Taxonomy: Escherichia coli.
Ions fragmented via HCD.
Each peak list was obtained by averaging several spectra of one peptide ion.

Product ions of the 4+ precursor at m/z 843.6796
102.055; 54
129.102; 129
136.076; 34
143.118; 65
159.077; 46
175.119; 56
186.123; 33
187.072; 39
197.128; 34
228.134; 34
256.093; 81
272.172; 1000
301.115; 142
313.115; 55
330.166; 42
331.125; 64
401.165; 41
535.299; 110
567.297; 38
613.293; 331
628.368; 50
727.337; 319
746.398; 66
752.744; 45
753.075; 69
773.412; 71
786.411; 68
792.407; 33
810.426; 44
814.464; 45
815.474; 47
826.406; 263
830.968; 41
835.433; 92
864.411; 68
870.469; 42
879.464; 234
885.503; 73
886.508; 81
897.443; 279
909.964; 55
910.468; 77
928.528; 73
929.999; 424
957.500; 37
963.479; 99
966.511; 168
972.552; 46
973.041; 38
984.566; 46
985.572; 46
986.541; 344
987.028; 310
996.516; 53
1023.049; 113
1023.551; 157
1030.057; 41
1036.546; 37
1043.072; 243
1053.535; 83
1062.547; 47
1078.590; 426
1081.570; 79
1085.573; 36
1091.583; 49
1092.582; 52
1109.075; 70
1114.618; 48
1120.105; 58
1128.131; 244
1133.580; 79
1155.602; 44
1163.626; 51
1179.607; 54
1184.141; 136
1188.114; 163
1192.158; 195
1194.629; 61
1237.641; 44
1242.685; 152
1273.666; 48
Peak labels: 175.119 is y1+ +R, 272.172 is y2+ +P, 613.293 is y5+ +PED, 864.411 is b8+, 963.479 is b9+ +V, 1062.547 is b10+ +V, 1133.580 is b11+ +A, 567.297 is b11++, 746.398 is b14++ +TTR, 909.964 is b17++ +PET, 966.511 is b18++ +L, 1023.049 is b19++ +L, 1109.075 is b21++ +GD, 773.412 is b22+++ +T, 1188.114 is b23++ +G, 792.407 is b23+++, 1237.641 is b24++ +V, 786.411 is b15-NH3++, 957.500 is b18-H2O++, 1179.607 is b23-NH3++, 228.134 is internal GVA, 331.125 is internal GDTG, 102.055 is Imm-E, 136.076 is Imm-Y, 910.468 is b17++ isotope, 1023.551 is b19++ isotope
Leading candidate: TADGKDYLVVATTRPETLLGDTGVAVN(+0.98)PEDPR
Reliability: 85%
Also possible: TADGKDYLVVATTR(+0.98)PETLLGDTGVAVNPEDPR 5%
PTMs: deamidation on N27; Elemental formula: C145H235N39O53; Theoretical neutral mass: 3370.6892 Da; Share of listed intensity explained: 34%; Bond coverage: 15 of 31; From protein: Valine--tRNA ligase (valS, P07118); Protein positions: 210-241; Taxon: Escherichia coli